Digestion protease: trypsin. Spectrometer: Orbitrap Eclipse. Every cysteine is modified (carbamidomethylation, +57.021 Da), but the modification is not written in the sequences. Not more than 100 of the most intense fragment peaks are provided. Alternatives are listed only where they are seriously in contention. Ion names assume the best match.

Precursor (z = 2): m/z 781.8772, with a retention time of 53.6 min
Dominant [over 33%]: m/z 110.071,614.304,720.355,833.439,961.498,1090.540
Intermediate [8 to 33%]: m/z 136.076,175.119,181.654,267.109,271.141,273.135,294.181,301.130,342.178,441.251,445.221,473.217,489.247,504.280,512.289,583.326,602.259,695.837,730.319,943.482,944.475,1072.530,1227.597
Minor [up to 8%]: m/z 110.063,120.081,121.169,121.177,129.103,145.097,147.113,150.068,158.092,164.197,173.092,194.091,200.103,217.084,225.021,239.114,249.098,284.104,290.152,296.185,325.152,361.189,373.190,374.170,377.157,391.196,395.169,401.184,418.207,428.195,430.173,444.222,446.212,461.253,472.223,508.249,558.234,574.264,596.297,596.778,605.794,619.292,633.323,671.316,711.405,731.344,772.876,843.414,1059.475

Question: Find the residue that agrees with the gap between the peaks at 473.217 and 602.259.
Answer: Gap 129.042: glutamate (E), residue mass 129.043.

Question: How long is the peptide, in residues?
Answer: It has 13 residues.

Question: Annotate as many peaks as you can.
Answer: 110.071 immonium H, 136.076 immonium Y, 145.097 a(2), 158.092 y(1)-NH3, 173.092 b(2), 175.119 y(1), 217.084 int. SE, 239.114 int. HE-CO, 249.098 int. HE-H2O, 267.109 int. HE, 273.135 int. YH-CO, 301.130 int. YH, 374.170 y(3)-NH3, 377.157 int. HEQ-H2O, 391.196 y(3), 395.169 int. HEQ, 430.173 int. YHE, 445.221 a(4), 473.217 b(4), 504.280 y(4), 508.249 int. HEQL, 558.234 int. YHEQ, 574.264 a(5), 602.259 b(5), 605.794 y(10)-NH3^2, 614.304 y(10)^2, 633.323 y(5), 695.837 y(11)^2, 720.355 y(6), 730.319 b(6), 772.876 prec-H2O^2, 833.439 y(7), 943.482 y(8)-H2O, 944.475 y(8)-NH3, 961.498 y(8), 1059.475 b(9), 1072.530 y(9)-H2O, 1090.540 y(9), 1227.597 y(10)

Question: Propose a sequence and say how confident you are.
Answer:
#1 TAYHEQLSELSER	confident

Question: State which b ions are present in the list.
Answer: b2, b4, b5, b6 and b9.

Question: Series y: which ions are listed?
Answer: y1, y3, y4, y5, y6, y7, y8, y9, y10 and y11.